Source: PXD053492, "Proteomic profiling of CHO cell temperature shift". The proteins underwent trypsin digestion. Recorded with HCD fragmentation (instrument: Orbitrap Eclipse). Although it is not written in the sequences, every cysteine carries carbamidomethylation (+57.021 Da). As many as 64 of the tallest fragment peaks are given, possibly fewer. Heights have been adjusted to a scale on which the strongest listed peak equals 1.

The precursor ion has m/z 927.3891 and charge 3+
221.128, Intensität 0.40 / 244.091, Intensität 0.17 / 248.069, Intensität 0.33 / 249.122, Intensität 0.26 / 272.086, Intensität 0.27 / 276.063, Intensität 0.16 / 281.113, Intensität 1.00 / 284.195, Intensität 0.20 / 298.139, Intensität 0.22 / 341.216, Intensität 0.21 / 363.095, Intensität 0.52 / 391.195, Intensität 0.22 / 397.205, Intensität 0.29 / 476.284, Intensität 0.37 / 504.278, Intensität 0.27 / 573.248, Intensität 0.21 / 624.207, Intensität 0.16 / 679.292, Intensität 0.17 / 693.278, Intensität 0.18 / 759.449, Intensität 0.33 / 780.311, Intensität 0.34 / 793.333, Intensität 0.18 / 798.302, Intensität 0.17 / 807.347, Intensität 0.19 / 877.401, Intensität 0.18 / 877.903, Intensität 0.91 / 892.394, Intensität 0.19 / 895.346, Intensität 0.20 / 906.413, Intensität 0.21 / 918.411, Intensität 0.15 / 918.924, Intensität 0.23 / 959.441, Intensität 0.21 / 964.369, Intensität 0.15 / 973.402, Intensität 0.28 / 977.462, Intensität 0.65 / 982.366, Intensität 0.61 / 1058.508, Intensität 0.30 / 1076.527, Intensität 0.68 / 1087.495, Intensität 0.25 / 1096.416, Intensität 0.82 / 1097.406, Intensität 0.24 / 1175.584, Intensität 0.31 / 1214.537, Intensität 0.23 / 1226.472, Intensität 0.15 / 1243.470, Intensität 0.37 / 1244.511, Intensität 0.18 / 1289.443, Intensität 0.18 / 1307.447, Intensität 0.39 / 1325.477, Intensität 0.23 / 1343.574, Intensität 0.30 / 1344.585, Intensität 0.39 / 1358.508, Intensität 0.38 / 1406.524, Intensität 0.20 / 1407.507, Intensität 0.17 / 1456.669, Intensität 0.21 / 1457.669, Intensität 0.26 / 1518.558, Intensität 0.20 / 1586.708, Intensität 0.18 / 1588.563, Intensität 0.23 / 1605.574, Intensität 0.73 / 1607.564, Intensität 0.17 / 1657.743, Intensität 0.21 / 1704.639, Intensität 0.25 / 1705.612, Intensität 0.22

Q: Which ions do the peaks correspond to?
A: internal TF-CO = 221.128, internal DQ = 244.091, internal SC = 248.069, internal TF = 249.122, internal CD = 276.063, y2+ = 281.113, b3+ = 284.195, b4+ = 341.216, internal SCD = 363.095, a5+ = 476.284, b5+ = 504.278, y6+ = 693.278, y7+ = 780.311, y8+ = 895.346, b9-H2O+ = 959.441, y9-H2O+ = 964.369, b9+ = 977.462, y9+ = 982.366, b10-H2O+ = 1058.508, b10+ = 1076.527, y10+ = 1096.416, b11+ = 1175.584, y11-NH3+ = 1226.472, y11+ = 1243.470, y12+ = 1358.508, y13+ = 1518.558, y14-NH3+ = 1588.563, y14+ = 1605.574, y15+ = 1704.639

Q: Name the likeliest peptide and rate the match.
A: GILGYTEDQVVSCDFNSDSHSSTFD, 0.99

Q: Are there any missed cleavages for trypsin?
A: None present.

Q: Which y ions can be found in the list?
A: y2, y6, y7, y8, y9, y10, y11, y12, y13, y14 and y15.